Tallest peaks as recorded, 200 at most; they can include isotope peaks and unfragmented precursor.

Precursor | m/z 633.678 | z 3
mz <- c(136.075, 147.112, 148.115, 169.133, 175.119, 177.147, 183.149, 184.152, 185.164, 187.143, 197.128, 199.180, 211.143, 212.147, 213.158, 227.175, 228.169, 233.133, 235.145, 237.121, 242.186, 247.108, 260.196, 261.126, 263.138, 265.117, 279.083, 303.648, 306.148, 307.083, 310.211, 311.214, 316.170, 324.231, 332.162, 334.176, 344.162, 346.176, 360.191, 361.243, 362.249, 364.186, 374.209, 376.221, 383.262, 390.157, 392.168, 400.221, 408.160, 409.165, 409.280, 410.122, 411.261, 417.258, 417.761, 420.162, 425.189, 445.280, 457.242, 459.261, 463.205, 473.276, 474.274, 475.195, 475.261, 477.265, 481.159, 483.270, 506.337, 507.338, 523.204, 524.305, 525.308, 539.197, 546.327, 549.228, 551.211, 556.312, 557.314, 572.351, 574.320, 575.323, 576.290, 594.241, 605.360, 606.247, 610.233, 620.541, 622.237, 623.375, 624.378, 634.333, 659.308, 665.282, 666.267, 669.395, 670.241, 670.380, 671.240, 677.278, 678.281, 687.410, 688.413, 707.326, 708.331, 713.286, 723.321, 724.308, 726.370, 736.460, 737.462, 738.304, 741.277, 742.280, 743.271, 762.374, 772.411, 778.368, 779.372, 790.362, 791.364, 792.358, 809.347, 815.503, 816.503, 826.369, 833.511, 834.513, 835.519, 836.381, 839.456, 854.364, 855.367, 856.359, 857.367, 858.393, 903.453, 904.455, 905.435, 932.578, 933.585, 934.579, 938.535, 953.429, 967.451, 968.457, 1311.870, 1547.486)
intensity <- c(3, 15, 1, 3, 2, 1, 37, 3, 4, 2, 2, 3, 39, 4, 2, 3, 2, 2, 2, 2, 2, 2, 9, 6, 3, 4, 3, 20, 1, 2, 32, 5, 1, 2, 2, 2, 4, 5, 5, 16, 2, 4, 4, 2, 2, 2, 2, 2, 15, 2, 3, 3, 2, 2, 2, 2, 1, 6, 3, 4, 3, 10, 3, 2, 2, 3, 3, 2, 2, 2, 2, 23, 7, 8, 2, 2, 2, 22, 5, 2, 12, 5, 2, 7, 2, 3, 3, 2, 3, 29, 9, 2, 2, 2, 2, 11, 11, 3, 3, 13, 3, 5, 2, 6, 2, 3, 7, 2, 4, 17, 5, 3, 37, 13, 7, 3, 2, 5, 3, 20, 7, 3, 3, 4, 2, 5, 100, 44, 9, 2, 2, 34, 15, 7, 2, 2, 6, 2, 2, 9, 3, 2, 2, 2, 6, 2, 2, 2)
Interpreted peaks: 147.112: y1 +K, 260.196: y2 +I, 361.243: y3 +T, 524.305: y4 +Y, 623.375: y5 +V, 736.460: y6 +L, 833.511: y7 +P, 417.258: y7^2+, 932.578: y8 +V, 261.126: b2 +M(+15.99)L, 408.160: b3 +M(+15.99), 539.197: b4 +M, 670.241: b5 +M, 741.277: b6 +A, 854.364: b7 +L, 967.451: b8 +L, 242.186: y2-H2O, 605.360: y5-H2O, 815.503: y7-H2O, 197.128: b2-CH4SO, 344.162: b3-CH4SO, 606.247: b5-CH4SO, 677.278: b6-CH4SO, 790.362: b7-CH4SO, 903.453: b8-CH4SO, 233.133: a2, 713.286: a6, 826.369: a7, 183.149: int(PL-CO), 185.164: int(LV-CO), 199.180: int(LL-CO), 211.143: int(PL), 213.158: int(LV), 227.175: int(LL), 235.145: int(VY-CO), 237.121: int(YT-CO), 247.108: int(YT-H2O), 263.138: int(VY), 265.117: int(YT), 279.083: int(M(+15.99)M), 310.211: int(LVP), 316.170: int(MAL), 346.176: int(VYT-H2O), 364.186: int(VYT), 376.221: int(LVY), 392.168: int(LM(+15.99)M), 409.280: int(VPLV), 410.122: int(M(+15.99)MM), 473.276: int(PLVY), 481.159: int(M(+15.99)MMA), 523.204: int(LM(+15.99)MM), 574.320: int(PLVYT), 687.410: int(PLVYTI), 136.075: imm Y, 148.115: y1 isotope, 184.152: int(PL-CO) isotope, 212.147: int(PL) isotope, 311.214: int(LVP) isotope, 362.249: y3 isotope, 409.165: b3 isotope, 417.761: y7^2+ isotope, 525.308: y4 isotope, 575.323: int(PLVYT) isotope, 624.378: y5 isotope, 671.240: b5 isotope, 678.281: b6-CH4SO isotope, 688.413: int(PLVYTI) isotope, 737.462: y6 isotope, 742.280: b6 isotope, 791.364: b7-CH4SO isotope, 816.503: y7-H2O isotope, 834.513: y7 isotope, 835.519: y7 2nd isotope, 855.367: b7 isotope, 904.455: b8-CH4SO isotope, 933.585: y8 isotope, 968.457: b8 isotope
Hits:
1. M(+15.99)LM(+15.99)MMALLVPLVYTIK [0.70]
2. M(+15.99)LMM(+15.99)MALLVPLVYTIK [0.15]
3. M(+15.99)LMMM(+15.99)ALLVPLVYTIK [0.10]
The fragments leave the site open.
Organism: Homo sapiens
Measured neutral mass: 1898.012 Da

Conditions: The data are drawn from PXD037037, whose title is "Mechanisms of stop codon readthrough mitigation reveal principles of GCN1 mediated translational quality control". Species listed for the study: Caenorhabditis elegans and Homo sapiens. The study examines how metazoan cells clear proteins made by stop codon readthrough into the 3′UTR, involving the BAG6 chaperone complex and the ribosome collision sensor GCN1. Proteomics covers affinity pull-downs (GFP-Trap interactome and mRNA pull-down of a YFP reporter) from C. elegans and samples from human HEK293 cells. For digestion, trypsin was used. How were the spectra acquired? On Q Exactive HF, using HCD.